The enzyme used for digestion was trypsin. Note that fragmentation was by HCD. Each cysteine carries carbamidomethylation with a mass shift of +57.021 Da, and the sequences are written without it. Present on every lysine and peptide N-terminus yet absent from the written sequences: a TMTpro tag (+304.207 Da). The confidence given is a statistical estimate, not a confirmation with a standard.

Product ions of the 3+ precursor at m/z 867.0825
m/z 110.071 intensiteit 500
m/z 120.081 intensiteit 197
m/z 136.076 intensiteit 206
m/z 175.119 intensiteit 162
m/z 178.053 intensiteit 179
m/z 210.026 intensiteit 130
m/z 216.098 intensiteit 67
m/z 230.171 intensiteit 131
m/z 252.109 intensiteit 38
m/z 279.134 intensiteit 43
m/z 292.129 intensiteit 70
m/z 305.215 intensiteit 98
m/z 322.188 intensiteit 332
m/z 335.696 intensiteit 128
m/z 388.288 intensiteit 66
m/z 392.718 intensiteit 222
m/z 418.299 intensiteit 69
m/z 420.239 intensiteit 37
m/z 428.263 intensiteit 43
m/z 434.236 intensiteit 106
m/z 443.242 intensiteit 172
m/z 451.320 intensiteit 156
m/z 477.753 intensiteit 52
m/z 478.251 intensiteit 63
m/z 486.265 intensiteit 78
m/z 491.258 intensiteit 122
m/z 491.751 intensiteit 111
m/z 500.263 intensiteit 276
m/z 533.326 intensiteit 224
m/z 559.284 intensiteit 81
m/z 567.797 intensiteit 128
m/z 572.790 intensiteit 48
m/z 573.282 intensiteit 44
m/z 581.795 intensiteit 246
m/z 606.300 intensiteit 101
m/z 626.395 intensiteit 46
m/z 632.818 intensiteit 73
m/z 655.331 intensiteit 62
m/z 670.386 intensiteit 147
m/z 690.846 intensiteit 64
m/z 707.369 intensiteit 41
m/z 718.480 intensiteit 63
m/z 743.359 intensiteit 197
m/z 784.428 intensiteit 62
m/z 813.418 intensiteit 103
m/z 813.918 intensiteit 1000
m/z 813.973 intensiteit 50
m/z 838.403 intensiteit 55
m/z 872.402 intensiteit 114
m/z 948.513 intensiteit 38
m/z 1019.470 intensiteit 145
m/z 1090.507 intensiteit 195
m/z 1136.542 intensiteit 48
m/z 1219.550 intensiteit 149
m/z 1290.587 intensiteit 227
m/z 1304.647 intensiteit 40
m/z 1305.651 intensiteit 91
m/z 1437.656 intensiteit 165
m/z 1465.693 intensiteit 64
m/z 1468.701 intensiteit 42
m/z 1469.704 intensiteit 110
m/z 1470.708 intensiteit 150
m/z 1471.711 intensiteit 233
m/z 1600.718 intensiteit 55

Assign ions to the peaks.
y2 (279.134), y5 (606.300), y6 (743.359), y7 (872.402), y8 (1019.470), y9 (1090.507), y10 (1219.550), y11 (1290.587), y12 (1437.656), y13 (1600.718), b1 (418.299), b2 (533.326), b3 (670.386), b3++ (335.696), b4 (784.428), b4++ (392.718), b5++ (443.242), b6++ (500.263), b7++ (581.795), b8++ (655.331), b9++ (690.846), b5-H2O++ (434.236), b6-H2O++ (491.258), b6-NH3++ (491.751), b7-H2O++ (572.790), b7-NH3++ (573.282), internal NT (216.098), internal HN (252.109), imm(H) (110.071), imm(F) (120.081), imm(Y) (136.076), tag ion (305.215)

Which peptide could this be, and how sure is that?
  LDHNTNYFAEAFEHNGRPY (prob. 99%)

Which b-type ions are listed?
b1, b2, b3, b4, b5, b6, b7, b8 and b9.

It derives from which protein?
1,4-alpha-glucan-branching enzyme (Gbe1, Q9D6Y9, Mus musculus), residues 663 to 681.